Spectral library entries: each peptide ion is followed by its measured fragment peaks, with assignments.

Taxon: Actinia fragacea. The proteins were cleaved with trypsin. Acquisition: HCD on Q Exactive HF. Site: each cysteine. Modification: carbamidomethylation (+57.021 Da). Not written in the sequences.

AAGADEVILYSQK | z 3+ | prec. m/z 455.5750
101.07 144 imm. Q
102.06 157 imm. E
104.05 102
110.07 198
115.09 133 a2
120.08 774
129.07 76
129.10 593 y1-H2O
130.09 223 y1-NH3
136.08 999 imm. Y
143.08 90 b2
147.11 420 y1
159.09 143
159.11 118
169.13 89
170.09 97
173.13 72
175.12 186
183.11 130
183.15 84
185.17 97
187.14 117
193.10 194
197.13 84
199.18 359
201.12 697
215.14 150
221.13 83
227.10 102
227.18 164
229.12 257
229.15 84
233.17 198
243.13 237
244.09 91 int. GAD
244.17 185
249.16 157
258.15 157 y2-NH3
260.20 119
261.16 76
275.17 86 y2
284.17 84
285.13 94
301.19 197
315.13 75 int. AGAD
342.20 85 int. EVI
362.20 244 y3
447.75 76
458.31 100
484.24 76
515.21 88 b6
518.29 167
521.31 78
525.27 308 y4
584.28 81
614.28 91 b7
621.37 120
638.35 310 y5
665.40 86
681.36 230
699.31 255
751.43 150 y6
812.39 273
911.46 158
ID confidence: very high

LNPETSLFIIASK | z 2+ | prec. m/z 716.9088
101.07 101
120.08 371 imm. F
129.10 272 y1-H2O
136.08 193
147.11 277 y1
157.10 192
167.08 130
175.12 177
183.11 323
185.06 159
185.09 349
199.11 592
200.14 171 a2
201.12 119
203.07 94
211.11 363 b2-NH3
227.10 811
228.13 536 b2
234.15 247 y2
240.10 159
242.15 130
268.13 117
272.12 182
283.14 193
286.10 368
305.18 404 y3
310.14 104 int. PET-H2O
311.14 222
314.15 241
328.15 297 int. PET
332.16 284
400.18 140
403.23 161
418.27 362 y4
431.23 121
513.27 97
531.35 177 y5
562.32 104
564.78 190
594.34 395 y11-H2O²⁺
597.28 408
603.34 908 y11²⁺
606.30 101
606.80 105
675.33 276 int. PETSLF
678.42 364 y6
690.31 98
698.33 999
770.40 93
788.42 212
789.36 129
791.50 202 y7
797.40 582
878.53 440 y8
901.50 100
920.41 373
944.47 503
979.58 910 y9
1000.57 98
1031.50 465
1090.61 97 y10-H2O
1108.63 363 y10
1128.55 899
1205.68 671 y11
ID confidence: very high

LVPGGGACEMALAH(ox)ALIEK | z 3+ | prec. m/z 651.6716
102.06 124 imm. E
104.05 221 imm. M
110.07 218 imm. H
120.08 100
127.09 107 int. PG-CO
129.10 316 y1-H2O
130.09 206 y1-NH3
133.04 77 imm. C(cam)
136.08 159
147.11 367 y1
155.08 228 int. PG
173.13 120
185.17 999 a2
187.14 108
201.12 102
212.10 105 int. PGG
213.16 348 b2
215.14 120
237.12 162
240.13 69
258.15 208 y2-H2O
265.12 64
269.12 94 int. PGGG
276.16 265 y2
312.17 87
315.12 67
340.16 208 int. PGGGA
355.71 82
389.24 187 y3
399.23 105 y7²⁺
409.22 89 int. ALAH(ox)
455.77 71 y8²⁺
500.19 120 int. PGGGAC
502.32 154 y4
522.30 96
573.36 189 y5
575.74 68
580.95 828 y17³⁺
584.75 168
620.27 447
629.24 427
654.83 108
662.81 75
676.81 280
701.35 97 y12²⁺
706.43 98
710.42 240
733.35 99
760.28 168
784.88 92 y15-H2O²⁺
793.89 156 y15²⁺
797.45 464 y7
797.87 108
822.40 417 y16²⁺
831.31 242
846.43 66
870.92 459 y17²⁺
877.93 97
910.54 260 y8
944.40 81
981.57 324 y9
1112.61 186 y10
1241.66 96 y11
1401.69 75 y12
ID confidence: very high

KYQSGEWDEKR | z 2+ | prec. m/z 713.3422
101.07 28 imm. Q
101.11 88 a1
110.07 31
111.83 30
126.05 29
129.10 999
136.08 151 imm. Y
144.17 23
147.11 25
171.11 23
175.12 348 y1
178.33 25
178.46 22
181.10 56
195.11 81
212.14 92
216.10 28 int. QS
247.14 109
264.17 25 a2
274.16 86 b2-H2O
275.14 68 b2-NH3
292.13 96 int. YQ
292.17 186 b2
303.21 366 y2
375.20 46
379.16 23 int. YQS
385.19 24
402.21 112 b3-H2O
403.20 46 b3-NH3
415.23 25 y3-NH3
420.22 136 b3
432.26 269 y3
489.25 29 b4-H2O
507.26 35 b4
547.29 75 y4
558.76 100 y9-H2O²⁺
559.25 189 y9-NH3²⁺
567.76 81 y9²⁺
631.77 44
649.29 219 y10²⁺
660.33 37
693.32 46 b6
695.83 46
696.32 66
704.34 135 parent-H2O²⁺
704.83 303 parent-NH3²⁺
733.36 161 y5
862.41 56 y6
919.43 268 y7
988.45 27 y8-H2O
994.43 104 b8
1006.46 706 y8
1116.51 99 y9-H2O
1117.49 220 y9-NH3
1123.47 91 b9
1134.52 563 y9
1251.57 52 b10
1262.54 25
1263.55 33
1279.57 26 y10-H2O
1280.55 42 y10-NH3
1297.58 548 y10
1307.56 25
1308.55 28
ID confidence: very high